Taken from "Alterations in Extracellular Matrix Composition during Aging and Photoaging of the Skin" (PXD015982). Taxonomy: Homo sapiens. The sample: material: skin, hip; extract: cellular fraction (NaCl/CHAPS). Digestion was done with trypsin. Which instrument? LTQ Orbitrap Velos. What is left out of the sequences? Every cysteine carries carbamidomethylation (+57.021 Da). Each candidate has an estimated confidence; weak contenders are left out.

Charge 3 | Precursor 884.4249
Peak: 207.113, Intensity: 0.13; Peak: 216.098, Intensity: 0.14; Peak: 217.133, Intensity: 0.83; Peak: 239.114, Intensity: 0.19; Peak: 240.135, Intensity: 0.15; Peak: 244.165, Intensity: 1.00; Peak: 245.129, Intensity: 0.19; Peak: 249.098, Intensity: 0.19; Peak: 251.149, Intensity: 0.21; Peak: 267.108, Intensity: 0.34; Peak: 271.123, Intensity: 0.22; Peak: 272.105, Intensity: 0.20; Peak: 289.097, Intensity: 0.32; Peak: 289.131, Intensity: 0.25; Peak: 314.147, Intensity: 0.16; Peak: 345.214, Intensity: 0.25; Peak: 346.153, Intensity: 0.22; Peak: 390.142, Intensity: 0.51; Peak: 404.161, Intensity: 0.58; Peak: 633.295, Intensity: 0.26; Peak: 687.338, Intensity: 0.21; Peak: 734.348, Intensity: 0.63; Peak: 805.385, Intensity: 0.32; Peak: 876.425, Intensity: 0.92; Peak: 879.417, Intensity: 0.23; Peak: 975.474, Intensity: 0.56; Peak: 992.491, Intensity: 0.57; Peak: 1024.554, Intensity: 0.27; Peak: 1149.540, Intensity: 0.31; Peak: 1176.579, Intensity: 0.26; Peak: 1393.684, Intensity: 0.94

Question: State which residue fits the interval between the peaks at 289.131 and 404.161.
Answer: The gap comes to 115.030. The residue that fits is aspartate (D), residue mass 115.027.

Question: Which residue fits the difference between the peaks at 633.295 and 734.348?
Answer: With a residue mass of 101.048, threonine (T) matches the gap of 101.053.

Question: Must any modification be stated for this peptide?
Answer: The answer is no.

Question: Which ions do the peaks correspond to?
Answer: y2+ +PK at 244.17, y3+ +T at 345.21, y5+ +CQ at 633.30, y6+ +T at 734.35, y7+ +A at 805.39, y8+ +A at 876.43, y9+ +V at 975.47, y11+ +SS at 1149.54, y13+ +PF at 1393.68, b2+ +CK at 289.13, b3+ +D at 404.16, b7+ at 879.42, b8+ +L at 992.49, b2-H2O+ at 271.12, b2-NH3+ at 272.11, int(NT) at 216.10, int(PF-CO) at 217.13, int(HE-CO) at 239.11, int(PF) at 245.13, int(HE-H2O) at 249.10, int(LH) at 251.15, int(HE) at 267.11, int(CQ) at 289.10, int(TCQ) at 390.14

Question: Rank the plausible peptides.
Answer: CKDLNTFLHEPFSSVAATCQTPK 99%

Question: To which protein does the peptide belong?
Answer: Ribonuclease 7 (RNASE7, Q9H1E1), residues 65 to 87.

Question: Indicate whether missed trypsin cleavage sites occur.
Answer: The count is 1, after K2.

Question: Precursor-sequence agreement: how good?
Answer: Taking 884.4246 as the calculated m/z, the error equals +0.3 ppm.